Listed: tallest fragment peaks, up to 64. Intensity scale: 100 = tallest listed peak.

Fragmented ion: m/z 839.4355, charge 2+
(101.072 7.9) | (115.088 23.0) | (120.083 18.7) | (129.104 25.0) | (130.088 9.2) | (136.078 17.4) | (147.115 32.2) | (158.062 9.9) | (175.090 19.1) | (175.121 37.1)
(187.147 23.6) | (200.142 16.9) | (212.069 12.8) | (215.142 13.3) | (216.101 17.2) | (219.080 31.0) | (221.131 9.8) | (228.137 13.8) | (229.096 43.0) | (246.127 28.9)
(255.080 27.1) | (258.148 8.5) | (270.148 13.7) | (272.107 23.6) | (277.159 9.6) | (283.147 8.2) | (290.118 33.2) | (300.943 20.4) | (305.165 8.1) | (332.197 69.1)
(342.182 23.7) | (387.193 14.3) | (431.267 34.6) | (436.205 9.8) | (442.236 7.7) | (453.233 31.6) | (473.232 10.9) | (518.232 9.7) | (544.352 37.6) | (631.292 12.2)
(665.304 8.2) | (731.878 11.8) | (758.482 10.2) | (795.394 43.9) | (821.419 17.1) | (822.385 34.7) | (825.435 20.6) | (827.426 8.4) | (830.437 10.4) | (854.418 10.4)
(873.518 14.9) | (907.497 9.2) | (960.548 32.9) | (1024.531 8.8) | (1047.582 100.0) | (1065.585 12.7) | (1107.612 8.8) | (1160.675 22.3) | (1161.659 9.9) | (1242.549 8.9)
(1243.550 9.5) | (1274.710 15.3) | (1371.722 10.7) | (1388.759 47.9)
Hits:
* AW[Dioxidation]NNLSSDTILVGQK (90%)
Mods: dioxidation on W2
Monoisotopic mass: 1676.8370 Da
Precursor mass error: +11.6 ppm
Intensity explained: 53%
Backbone bonds with an ion: 11 of 14
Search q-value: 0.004
Species: Carnobacterium maltaromaticum
Measured neutral mass: 1676.856 Da
Annotation: 1047.58 -> y10+; 332.20 -> y3+; 1388.76 -> y13+; 229.10 -> internal-NN; 544.35 -> y5+; 431.27 -> y4+; 290.12 -> b2+; 960.55 -> y9+; 147.12 -> y1+; 129.10 -> y1-H2O+; 342.18 -> internal-NNL; 187.15 -> internal-TI-CO; 272.11 -> b2-H2O+; 1160.68 -> y11+; 200.14 -> internal-NL-CO; 1274.71 -> y12+; 873.52 -> y8+; 228.14 -> internal-NL; 215.14 -> internal-TI; 631.29 -> b5+; 1371.72 -> y13-NH3+; 830.44 -> precursor-H2O++; 758.48 -> y7+; 130.09 -> y1-NH3+; 258.15 -> y2-NH3+; 101.07 -> immonium Q

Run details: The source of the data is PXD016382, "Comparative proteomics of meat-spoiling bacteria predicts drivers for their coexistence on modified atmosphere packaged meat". The sample: material: bacterial cells; medium: meat simulation medium; time: exponential growth phase. The digestion used trypsin. Precursors were fragmented using HCD; instrument: Q Exactive HF-X.